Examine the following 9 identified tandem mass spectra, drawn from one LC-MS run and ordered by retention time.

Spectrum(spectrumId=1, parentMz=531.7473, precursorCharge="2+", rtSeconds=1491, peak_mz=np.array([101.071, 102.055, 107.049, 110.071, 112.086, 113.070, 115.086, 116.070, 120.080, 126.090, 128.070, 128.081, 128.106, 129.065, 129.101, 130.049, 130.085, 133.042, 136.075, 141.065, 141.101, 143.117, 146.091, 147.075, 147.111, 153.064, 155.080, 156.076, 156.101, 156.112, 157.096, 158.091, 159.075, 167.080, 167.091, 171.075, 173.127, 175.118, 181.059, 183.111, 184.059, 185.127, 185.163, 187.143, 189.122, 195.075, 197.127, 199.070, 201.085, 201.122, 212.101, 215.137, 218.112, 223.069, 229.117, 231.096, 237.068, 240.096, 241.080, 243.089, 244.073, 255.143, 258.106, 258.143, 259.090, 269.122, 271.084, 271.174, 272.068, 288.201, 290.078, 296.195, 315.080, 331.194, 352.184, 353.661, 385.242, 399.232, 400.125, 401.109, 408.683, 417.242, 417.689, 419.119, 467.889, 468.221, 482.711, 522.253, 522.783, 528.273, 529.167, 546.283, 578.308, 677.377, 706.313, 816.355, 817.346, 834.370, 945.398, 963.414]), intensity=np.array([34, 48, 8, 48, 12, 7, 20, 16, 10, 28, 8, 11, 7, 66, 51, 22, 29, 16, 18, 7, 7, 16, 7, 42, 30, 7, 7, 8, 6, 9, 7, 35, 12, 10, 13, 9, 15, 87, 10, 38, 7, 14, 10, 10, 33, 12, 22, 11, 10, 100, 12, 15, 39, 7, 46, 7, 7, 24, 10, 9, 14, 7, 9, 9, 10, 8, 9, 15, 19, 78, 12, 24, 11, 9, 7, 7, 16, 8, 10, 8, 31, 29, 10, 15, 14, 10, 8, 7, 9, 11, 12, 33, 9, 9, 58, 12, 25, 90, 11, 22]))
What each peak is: 175.118 (y1); 288.201 (y2); 417.242 (y3); 546.283 (y4); 706.313 (y5); 353.661 (y5^2); 834.370 (y6); 417.689 (y6^2); 963.414 (y7); 229.117 (b2); 158.091 (y1-NH3); 271.174 (y2-NH3); 399.232 (y3-H2O); 528.273 (y4-H2O); 816.355 (y6-H2O); 817.346 (y6-NH3); 408.683 (y6-H2O^2); 945.398 (y7-H2O); 201.122 (a2); 401.109 (int. C[+57.0215]EE-H2O); 419.119 (int. C[+57.0215]EE); 101.071 (imm Q); 102.055 (imm E); 112.086 (imm R-NH3); 133.042 (imm C(cam))
Candidates:
  VEQC[+57.0215]EELR 0.99

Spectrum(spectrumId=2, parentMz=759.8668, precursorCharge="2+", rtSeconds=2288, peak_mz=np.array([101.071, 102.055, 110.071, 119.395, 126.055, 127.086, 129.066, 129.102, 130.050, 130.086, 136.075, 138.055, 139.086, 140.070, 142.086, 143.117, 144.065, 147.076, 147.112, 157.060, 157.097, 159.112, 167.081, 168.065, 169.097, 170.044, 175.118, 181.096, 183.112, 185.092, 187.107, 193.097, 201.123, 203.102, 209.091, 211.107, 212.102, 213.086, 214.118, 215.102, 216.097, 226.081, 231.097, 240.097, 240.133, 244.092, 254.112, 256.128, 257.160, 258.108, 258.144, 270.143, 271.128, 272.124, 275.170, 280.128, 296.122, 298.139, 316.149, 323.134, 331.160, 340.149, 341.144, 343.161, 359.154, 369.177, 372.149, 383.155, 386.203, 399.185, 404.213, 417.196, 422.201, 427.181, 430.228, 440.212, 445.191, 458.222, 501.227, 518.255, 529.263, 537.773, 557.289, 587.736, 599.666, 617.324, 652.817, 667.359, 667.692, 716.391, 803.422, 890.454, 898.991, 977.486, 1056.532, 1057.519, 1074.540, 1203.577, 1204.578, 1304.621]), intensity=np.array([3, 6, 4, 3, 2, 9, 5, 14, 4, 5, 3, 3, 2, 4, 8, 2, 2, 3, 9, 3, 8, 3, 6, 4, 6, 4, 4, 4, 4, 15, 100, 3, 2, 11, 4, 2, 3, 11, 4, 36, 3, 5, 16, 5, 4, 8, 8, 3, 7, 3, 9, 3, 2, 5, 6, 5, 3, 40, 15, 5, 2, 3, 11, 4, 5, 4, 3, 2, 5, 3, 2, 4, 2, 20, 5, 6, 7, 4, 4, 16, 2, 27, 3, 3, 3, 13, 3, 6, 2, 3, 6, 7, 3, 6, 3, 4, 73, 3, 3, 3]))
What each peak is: 147.112 (y1); 275.170 (y2); 404.213 (y3); 518.255 (y4); 617.324 (y5); 716.391 (y6); 803.422 (y7); 890.454 (y8); 977.486 (y9); 1074.540 (y10); 537.773 (y10^2); 1203.577 (y11); 1304.621 (y12); 652.817 (y12^2); 215.102 (b2); 316.149 (b3); 445.191 (b4); 129.102 (y1-H2O); 130.086 (y1-NH3); 257.160 (y2-H2O); 258.144 (y2-NH3); 386.203 (y3-H2O); 501.227 (y4-NH3); 1056.532 (y10-H2O); 1057.519 (y10-NH3); 529.263 (y10-NH3^2); 298.139 (b3-H2O); 427.181 (b4-H2O); 187.107 (a2); 417.196 (a4); 157.097 (int. PS-CO); 167.081 (int. PS-H2O); 183.112 (int. VT-H2O); 185.092 (int. PS); 201.123 (int. VT); 203.102 (int. TE-CO); 213.086 (int. TE-H2O); 214.118 (int. VN); 216.097 (int. NE-CO); 226.081 (int. NE-H2O); 231.097 (int. TE); 240.097 (int. EQ-H2O); 244.092 (int. NE); 254.112 (int. PSS-H2O); 258.108 (int. EQ); 272.124 (int. PSS); 343.161 (int. VNE); 359.154 (int. PSSS); 372.149 (int. NEQ); 458.222 (int. PSSSV); 557.289 (int. PSSSVV); 101.071 (imm Q); 102.055 (imm E); 1204.578 (y11 13C)
Candidates:
  DVTEPSSSVVNEQK 0.99

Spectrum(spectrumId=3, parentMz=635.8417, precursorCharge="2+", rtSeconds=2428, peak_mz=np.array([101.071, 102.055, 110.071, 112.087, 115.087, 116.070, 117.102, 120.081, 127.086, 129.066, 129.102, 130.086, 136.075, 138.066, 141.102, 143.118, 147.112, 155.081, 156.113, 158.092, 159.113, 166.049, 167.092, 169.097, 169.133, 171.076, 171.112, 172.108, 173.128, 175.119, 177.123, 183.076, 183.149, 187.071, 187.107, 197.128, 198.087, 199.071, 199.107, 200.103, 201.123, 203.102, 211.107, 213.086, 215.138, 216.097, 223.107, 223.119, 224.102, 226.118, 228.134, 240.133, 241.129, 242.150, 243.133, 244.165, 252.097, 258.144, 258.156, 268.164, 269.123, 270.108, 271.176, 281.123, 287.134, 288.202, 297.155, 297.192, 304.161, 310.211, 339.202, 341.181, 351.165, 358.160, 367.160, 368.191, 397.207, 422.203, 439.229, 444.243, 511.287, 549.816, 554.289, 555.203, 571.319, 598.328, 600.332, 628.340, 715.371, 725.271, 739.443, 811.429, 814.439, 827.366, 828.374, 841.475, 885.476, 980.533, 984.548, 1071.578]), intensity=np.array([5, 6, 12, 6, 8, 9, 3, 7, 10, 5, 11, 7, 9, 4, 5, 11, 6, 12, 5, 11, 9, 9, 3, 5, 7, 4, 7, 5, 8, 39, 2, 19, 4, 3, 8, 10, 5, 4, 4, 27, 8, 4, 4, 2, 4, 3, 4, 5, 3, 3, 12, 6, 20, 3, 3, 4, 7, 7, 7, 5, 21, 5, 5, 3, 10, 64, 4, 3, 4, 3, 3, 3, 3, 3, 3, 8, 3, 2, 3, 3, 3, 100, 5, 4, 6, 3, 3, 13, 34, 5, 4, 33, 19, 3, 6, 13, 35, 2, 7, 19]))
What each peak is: 175.119 (y1); 304.161 (y2); 571.319 (y5); 628.340 (y6); 715.371 (y7); 814.439 (y8); 885.476 (y9); 984.548 (y10); 1071.578 (y11); 200.103 (b2); 287.134 (b3); 158.092 (y1-NH3); 554.289 (y5-NH3); 183.076 (b2-NH3); 269.123 (b3-H2O); 270.108 (b3-NH3); 368.191 (b4-H2O); 439.229 (b5-H2O); 172.108 (a2); 240.133 (int. SVA-H2O); 258.144 (int. SVA); 268.164 (int. PGL); 341.181 (int. VSGP); 397.207 (int. PGLE); 101.071 (imm Q); 102.055 (imm E); 112.087 (imm R-NH3)
Candidates:
  AQSVAVSGPGLER 0.99

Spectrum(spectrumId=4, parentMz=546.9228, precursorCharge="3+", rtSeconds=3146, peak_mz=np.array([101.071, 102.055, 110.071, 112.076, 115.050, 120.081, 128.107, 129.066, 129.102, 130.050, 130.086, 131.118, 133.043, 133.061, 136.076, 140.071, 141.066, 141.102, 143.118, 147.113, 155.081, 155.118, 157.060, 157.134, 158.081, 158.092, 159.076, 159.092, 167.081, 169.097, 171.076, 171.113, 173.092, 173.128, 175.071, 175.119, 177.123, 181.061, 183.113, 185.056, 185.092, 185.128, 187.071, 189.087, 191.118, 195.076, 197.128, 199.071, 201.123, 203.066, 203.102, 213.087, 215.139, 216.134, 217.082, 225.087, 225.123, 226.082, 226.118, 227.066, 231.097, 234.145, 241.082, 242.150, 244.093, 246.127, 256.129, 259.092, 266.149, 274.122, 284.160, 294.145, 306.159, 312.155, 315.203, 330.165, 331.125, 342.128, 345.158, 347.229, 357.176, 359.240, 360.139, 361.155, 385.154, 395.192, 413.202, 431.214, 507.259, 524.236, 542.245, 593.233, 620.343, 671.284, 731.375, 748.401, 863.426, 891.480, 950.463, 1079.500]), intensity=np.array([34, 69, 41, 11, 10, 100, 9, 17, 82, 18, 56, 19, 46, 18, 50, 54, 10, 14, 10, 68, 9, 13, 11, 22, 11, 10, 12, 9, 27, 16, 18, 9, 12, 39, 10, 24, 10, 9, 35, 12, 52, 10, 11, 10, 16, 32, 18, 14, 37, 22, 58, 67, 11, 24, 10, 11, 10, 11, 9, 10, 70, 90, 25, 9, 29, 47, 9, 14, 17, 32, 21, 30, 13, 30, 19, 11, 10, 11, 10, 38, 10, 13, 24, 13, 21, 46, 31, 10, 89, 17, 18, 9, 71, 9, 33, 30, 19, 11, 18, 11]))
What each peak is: 147.113 (y1); 234.145 (y2); 347.229 (y3); 507.259 (y4); 620.343 (y5); 748.401 (y6); 863.426 (y7); 950.463 (y8); 1079.500 (y9); 231.097 (b2); 330.165 (b3); 431.214 (b4); 129.102 (y1-H2O); 130.086 (y1-NH3); 216.134 (y2-H2O); 731.375 (y6-NH3); 213.087 (b2-H2O); 312.155 (b3-H2O); 413.202 (b4-H2O); 542.245 (b5-H2O); 671.284 (b6-H2O); 102.055 (a1); 203.102 (a2); 331.125 (int. SDQ); 342.128 (int. TEE-H2O); 357.176 (int. DQL); 360.139 (int. TEE); 361.155 (int. C[+57.0215]LS); 101.071 (imm Q); 133.043 (imm C(cam))
Candidates:
  ETVTEESDQLC[+57.0215]LSK 0.99

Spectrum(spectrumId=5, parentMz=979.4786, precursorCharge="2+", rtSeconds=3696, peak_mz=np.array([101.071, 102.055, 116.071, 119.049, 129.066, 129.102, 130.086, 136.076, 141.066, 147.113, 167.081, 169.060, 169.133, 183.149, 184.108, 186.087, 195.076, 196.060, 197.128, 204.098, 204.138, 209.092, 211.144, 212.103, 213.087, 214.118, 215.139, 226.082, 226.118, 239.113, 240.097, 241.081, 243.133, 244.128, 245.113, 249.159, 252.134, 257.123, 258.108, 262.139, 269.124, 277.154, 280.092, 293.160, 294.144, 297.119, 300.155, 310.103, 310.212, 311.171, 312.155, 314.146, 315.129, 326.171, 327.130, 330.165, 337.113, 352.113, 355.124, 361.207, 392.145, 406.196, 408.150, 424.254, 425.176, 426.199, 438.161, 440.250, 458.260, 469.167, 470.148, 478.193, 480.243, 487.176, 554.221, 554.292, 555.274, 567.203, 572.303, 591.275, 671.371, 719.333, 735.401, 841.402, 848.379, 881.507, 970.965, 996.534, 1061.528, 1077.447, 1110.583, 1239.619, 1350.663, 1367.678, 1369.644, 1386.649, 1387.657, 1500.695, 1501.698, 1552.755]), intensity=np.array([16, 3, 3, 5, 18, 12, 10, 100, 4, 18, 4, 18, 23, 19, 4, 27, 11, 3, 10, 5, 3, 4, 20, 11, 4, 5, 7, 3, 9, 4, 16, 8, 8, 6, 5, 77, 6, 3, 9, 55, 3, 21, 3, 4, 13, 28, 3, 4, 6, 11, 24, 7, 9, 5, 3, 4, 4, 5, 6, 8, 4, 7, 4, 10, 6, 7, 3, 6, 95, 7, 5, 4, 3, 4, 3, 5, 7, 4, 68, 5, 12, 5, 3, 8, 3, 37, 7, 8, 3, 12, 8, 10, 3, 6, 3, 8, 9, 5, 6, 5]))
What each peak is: 147.113 (y1); 262.139 (y2); 361.207 (y3); 458.260 (y4); 572.303 (y5); 671.371 (y6); 881.507 (y8); 996.534 (y9); 1110.583 (y10); 1239.619 (y11); 1367.678 (y12); 1552.755 (y14); 841.402 (y15^2); 277.154 (b2); 406.196 (b3); 591.275 (b5); 719.333 (b6); 848.379 (b7); 1077.447 (b9); 1386.649 (b12); 1500.695 (b13); 129.102 (y1-H2O); 130.086 (y1-NH3); 244.128 (y2-H2O); 245.113 (y2-NH3); 440.250 (y4-H2O); 554.292 (y5-H2O); 555.274 (y5-NH3); 249.159 (a2); 970.965 (parent-NH3^2); 169.133 (int. PV-CO); 183.149 (int. PL-CO); 184.108 (int. NP-CO); 186.087 (int. GQ); 197.128 (int. PV); 211.144 (int. PL); 212.103 (int. NP); 213.087 (int. DP); 214.118 (int. VN); 215.139 (int. IE-CO); 240.097 (int. QE-H2O); 243.133 (int. IE); 257.123 (int. QQ); 258.108 (int. QE); 297.119 (int. EGQ-H2O); 300.155 (int. IEG); 310.212 (int. PLV); 311.171 (int. VNP); 312.155 (int. PVD); 314.146 (int. GQQ); 315.129 (int. EGQ); 326.171 (int. DPL); 327.130 (int. NDP); 424.254 (int. PLVN); 426.199 (int. NPVD); 487.176 (int. QEND); 101.071 (imm Q); 102.055 (imm E); 136.076 (imm Y); 1387.657 (b12 13C); 1501.698 (b13 13C)
Candidates:
  YIEGQQENDPLVNPVDK 0.99

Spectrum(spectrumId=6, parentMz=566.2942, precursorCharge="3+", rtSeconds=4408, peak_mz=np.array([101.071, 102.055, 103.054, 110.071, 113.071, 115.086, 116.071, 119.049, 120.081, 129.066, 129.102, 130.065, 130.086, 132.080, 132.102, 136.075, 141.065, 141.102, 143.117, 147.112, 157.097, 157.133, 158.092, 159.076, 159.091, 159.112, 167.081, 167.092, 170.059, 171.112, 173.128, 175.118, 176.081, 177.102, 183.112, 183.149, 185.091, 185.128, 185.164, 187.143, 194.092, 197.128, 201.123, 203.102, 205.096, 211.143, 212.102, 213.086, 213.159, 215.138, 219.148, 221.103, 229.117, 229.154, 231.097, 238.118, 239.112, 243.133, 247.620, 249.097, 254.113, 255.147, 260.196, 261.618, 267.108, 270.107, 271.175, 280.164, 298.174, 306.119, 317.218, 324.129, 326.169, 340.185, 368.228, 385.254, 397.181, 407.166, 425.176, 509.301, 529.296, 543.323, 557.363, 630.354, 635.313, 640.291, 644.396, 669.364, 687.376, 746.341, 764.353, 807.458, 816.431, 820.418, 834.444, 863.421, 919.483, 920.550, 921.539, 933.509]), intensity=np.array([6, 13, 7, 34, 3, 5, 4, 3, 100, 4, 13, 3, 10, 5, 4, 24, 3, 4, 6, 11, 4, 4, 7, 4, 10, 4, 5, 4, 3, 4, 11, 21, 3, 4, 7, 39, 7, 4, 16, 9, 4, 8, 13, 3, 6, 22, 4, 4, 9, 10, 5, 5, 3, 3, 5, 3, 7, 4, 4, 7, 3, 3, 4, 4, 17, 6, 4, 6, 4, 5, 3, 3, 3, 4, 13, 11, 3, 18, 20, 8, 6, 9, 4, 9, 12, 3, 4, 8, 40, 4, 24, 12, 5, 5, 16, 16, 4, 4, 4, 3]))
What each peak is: 175.118 (y1); 385.254 (y3); 543.323 (y5); 630.354 (y6); 687.376 (y7); 834.444 (y8); 933.509 (y9); 267.108 (b2); 324.129 (b3); 425.176 (b4); 261.618 (b5^2); 635.313 (b6); 764.353 (b7); 863.421 (b8); 158.092 (y1-NH3); 271.175 (y2-NH3); 368.228 (y3-NH3); 669.364 (y7-H2O); 816.431 (y8-H2O); 249.097 (b2-H2O); 306.119 (b3-H2O); 407.166 (b4-H2O); 746.341 (b7-H2O); 239.112 (a2); 397.181 (a4); 141.065 (int. GT-H2O); 159.076 (int. GT); 177.102 (int. FG-CO); 183.149 (int. PL-CO); 201.123 (int. EV-CO); 205.096 (int. FG); 211.143 (int. PL); 215.138 (int. LE-CO); 229.117 (int. EV); 243.133 (int. LE); 340.185 (int. PLE); 102.055 (imm E); 110.071 (imm H); 120.081 (imm F)
Candidates:
  HEGTPLEVFGSGTPLR 0.99

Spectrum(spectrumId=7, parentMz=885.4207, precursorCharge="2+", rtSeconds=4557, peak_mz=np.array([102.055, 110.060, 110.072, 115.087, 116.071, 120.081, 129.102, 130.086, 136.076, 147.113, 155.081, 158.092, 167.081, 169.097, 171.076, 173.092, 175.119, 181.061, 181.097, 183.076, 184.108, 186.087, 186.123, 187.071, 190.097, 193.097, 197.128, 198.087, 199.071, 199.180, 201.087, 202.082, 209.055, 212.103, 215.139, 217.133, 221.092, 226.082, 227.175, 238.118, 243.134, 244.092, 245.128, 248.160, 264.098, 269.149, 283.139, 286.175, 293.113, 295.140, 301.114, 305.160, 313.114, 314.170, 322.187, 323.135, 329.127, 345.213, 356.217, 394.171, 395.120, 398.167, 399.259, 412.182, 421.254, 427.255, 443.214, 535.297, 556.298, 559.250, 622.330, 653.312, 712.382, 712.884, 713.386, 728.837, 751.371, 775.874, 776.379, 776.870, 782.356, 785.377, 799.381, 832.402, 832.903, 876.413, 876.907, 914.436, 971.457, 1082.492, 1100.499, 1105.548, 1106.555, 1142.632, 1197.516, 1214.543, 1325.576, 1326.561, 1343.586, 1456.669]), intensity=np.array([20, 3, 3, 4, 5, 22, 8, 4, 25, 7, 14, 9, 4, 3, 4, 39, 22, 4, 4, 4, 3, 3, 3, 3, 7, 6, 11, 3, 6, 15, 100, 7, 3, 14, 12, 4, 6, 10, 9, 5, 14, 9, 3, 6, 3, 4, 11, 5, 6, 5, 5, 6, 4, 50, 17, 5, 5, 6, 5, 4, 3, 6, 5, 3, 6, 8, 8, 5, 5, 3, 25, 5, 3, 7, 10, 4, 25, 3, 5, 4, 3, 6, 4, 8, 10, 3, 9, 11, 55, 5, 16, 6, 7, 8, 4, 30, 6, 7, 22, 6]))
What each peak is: 175.119 (y1); 322.187 (y2); 421.254 (y3); 535.297 (y4); 622.330 (y5); 751.371 (y6); 914.436 (y7); 971.457 (y8); 1100.499 (y9); 1214.543 (y10); 1343.586 (y11); 1456.669 (y12); 728.837 (y12^2); 785.377 (y13^2); 201.087 (b2); 314.170 (b3); 427.255 (b4); 556.298 (b5); 799.381 (b7); 158.092 (y1-NH3); 305.160 (y2-NH3); 1082.492 (y9-H2O); 1197.516 (y10-NH3); 1325.576 (y11-H2O); 1326.561 (y11-NH3); 776.379 (y13-H2O^2); 776.870 (y13-NH3^2); 183.076 (b2-H2O); 653.312 (b6-NH3); 782.356 (b7-NH3); 173.092 (a2); 286.175 (a3); 399.259 (a4); 876.413 (parent-H2O^2); 876.907 (parent-NH3^2); 187.071 (int. EG); 193.097 (int. GY-CO); 199.180 (int. LL-CO); 202.082 (int. SN); 215.139 (int. EL-CO); 221.092 (int. GY); 226.082 (int. EN-H2O); 227.175 (int. LL); 243.134 (int. EL); 244.092 (int. EN); 293.113 (int. YE); 301.114 (int. NEG); 356.217 (int. ELL); 102.055 (imm E); 120.081 (imm F); 136.076 (imm Y)
Candidates:
  AELLENEGYESNVFR 0.99

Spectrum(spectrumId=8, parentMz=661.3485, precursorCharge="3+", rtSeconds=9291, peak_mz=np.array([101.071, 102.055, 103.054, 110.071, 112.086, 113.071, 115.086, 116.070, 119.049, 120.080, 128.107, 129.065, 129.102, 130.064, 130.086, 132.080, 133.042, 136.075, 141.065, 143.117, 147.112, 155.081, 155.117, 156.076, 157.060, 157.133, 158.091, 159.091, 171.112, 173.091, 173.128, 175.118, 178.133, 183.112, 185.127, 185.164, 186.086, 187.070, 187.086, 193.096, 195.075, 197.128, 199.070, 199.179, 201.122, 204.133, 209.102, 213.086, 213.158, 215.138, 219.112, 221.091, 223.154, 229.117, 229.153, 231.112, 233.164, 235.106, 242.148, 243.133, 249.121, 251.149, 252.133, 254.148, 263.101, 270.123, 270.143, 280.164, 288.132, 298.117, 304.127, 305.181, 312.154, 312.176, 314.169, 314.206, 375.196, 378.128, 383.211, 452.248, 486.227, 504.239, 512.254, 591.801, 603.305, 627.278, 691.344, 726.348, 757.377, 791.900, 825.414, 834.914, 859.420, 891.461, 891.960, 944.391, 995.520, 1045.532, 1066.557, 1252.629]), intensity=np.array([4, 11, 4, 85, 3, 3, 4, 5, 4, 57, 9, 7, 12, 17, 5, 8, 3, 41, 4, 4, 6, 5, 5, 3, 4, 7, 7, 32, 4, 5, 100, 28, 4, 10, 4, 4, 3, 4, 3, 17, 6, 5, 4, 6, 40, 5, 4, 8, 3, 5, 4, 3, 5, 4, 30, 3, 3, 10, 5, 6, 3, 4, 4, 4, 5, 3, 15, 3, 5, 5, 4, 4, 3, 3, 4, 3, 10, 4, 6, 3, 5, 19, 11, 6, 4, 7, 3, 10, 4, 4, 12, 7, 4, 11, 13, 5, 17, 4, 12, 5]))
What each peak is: 175.118 (y1); 312.176 (y2); 383.211 (y3); 512.254 (y4); 627.278 (y5); 726.348 (y6); 825.414 (y7); 995.520 (y9); 1066.557 (y10); 1252.629 (y11); 691.344 (y12^2); 834.914 (y15^2); 891.461 (y16^2); 201.122 (b2); 314.206 (b3); 158.091 (y1-NH3); 183.112 (b2-H2O); 173.128 (a2); 101.071 (int. AG-CO); 129.065 (int. AG); 143.117 (int. GL-CO); 171.112 (int. GL); 185.164 (int. LV-CO); 209.102 (int. AH); 213.158 (int. LV); 215.138 (int. IE-CO); 242.148 (int. AGL); 243.133 (int. IE); 314.169 (int. VVD); 102.055 (imm E); 110.071 (imm H); 112.086 (imm R-NH3); 159.091 (imm W); 891.960 (y16^2 13C)
Candidates:
  SILSSIEWAGLVVDEAHR 0.99

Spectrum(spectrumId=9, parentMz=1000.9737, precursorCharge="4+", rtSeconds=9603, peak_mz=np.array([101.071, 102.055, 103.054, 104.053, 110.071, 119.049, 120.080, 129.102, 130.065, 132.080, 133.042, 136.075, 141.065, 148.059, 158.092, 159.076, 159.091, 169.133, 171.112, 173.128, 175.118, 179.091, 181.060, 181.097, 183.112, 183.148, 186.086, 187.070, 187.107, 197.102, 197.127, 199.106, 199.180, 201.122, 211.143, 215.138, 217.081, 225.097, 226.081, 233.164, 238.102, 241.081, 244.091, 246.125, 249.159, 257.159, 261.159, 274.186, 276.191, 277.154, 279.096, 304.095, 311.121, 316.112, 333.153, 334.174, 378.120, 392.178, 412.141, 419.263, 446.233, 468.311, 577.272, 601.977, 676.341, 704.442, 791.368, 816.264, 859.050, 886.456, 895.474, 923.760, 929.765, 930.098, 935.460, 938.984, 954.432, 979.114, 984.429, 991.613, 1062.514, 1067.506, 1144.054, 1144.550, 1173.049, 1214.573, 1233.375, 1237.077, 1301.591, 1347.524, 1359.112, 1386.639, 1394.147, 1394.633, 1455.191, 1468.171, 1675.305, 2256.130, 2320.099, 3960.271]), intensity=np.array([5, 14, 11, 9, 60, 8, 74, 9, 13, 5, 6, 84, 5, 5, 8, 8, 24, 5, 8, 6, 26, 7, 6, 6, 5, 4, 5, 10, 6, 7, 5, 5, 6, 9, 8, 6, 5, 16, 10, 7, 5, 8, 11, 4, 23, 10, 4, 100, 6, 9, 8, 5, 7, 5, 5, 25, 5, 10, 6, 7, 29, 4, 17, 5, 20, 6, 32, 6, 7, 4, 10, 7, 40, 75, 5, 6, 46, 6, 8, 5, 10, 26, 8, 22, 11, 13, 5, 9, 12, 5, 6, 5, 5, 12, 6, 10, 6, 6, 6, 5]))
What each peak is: 175.118 (y1); 274.186 (y2); 446.233 (y4); 577.272 (y5); 676.341 (y6); 791.368 (y7); 954.432 (y8); 1067.506 (y9); 1214.573 (y10); 277.154 (b2); 334.174 (b3); 895.474 (b16^2); 938.984 (b17^2); 1062.514 (b19^2); 1144.054 (b20^2); 1237.077 (b22^2); 1301.591 (b23^2); 1394.147 (b25^2); 929.765 (b25^3); 158.092 (y1-NH3); 257.159 (y2-NH3); 249.159 (a2); 159.076 (int. GE-CO); 171.112 (int. GI); 173.128 (int. LS-CO); 183.112 (int. LS-H2O); 183.148 (int. PL-CO); 186.086 (int. NA); 187.070 (int. GE); 197.102 (int. SH-CO); 201.122 (int. LS); 211.143 (int. PL); 217.081 (int. SE); 225.097 (int. SH); 226.081 (int. EN-H2O); 233.164 (int. FL-CO); 244.091 (int. EN); 261.159 (int. FL); 279.096 (int. YD); 304.095 (int. MGD); 316.112 (int. GEE); 333.153 (int. NAF); 392.178 (int. LYD); 102.055 (imm E); 104.053 (imm M); 110.071 (imm H); 120.080 (imm F); 133.042 (imm C(cam)); 136.075 (imm Y); 930.098 (b25^3 13C)
Candidates:
  IYGILSHSEPLLESHLSSC[+57.0215]YGEENAFLYDVMGDVR 0.99

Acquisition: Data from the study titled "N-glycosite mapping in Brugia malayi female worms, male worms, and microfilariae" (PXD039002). This one is from Brugia malayi. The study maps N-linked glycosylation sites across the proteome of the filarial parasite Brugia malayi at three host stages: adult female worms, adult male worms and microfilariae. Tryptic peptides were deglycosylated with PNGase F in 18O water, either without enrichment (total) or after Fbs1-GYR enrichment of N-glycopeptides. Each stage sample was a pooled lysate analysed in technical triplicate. Sample details: material: microfilariae; time: microfilariae; treatment: PNGase F deglycosylation in 18O water; extract: total tryptic peptides (no enrichment). Digested with trypsin. The peptide ions were fragmented by HCD; the mass spectrometer was Q Exactive.